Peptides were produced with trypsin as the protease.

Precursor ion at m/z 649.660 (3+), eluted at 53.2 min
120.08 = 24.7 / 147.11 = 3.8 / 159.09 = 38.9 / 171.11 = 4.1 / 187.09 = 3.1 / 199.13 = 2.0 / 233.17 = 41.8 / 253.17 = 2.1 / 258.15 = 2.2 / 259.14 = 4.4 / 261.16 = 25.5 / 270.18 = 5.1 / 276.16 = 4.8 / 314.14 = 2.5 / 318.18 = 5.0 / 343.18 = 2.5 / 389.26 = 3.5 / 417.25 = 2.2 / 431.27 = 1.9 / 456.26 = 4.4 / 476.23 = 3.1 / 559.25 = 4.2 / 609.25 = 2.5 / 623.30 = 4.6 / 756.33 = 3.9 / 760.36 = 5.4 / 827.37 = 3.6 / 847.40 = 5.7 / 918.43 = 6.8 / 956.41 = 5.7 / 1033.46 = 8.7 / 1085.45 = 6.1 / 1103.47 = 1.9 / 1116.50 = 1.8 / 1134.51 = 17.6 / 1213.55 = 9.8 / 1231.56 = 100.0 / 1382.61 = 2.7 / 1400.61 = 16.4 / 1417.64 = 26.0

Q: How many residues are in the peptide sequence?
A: 17 amino acid residues.

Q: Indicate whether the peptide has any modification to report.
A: No modification to report.

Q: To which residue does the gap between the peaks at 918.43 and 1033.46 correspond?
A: Taking the difference yields 115.03, in agreement with aspartate (D), residue mass 115.03.

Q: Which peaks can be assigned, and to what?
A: 120.08 imm. F, 147.11 y1, 159.09 imm. W, 171.11 int(LG), 233.17 a2, 258.15 y2-H2O, 261.16 b2, 270.18 int(LGV), 276.16 y2, 318.18 int(FLG), 343.18 int(GVW), 417.25 int(FLGV), 431.27 b4, 456.26 int(LGVW), 476.23 y4, 559.25 y10-NH3++, 623.30 y5, 760.36 y6, 847.40 y7, 918.43 y8, 1033.46 y9, 1116.50 y10-H2O, 1134.51 y10, 1213.55 y11-H2O, 1231.56 y11, 1400.61 y12-NH3, 1417.64 y12

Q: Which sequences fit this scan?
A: IFLGVWPTDASHFAEEK (prob. 99%)

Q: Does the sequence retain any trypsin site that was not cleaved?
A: No, none.

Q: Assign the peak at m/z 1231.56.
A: That peak, m/z 1231.56, is y11: the last 11 residues (PTDASHFAEEK), charge 1+.

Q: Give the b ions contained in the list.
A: b2 and b4.

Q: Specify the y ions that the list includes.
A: y1, y2, y4, y5, y6, y7, y8, y9, y10, y11 and y12.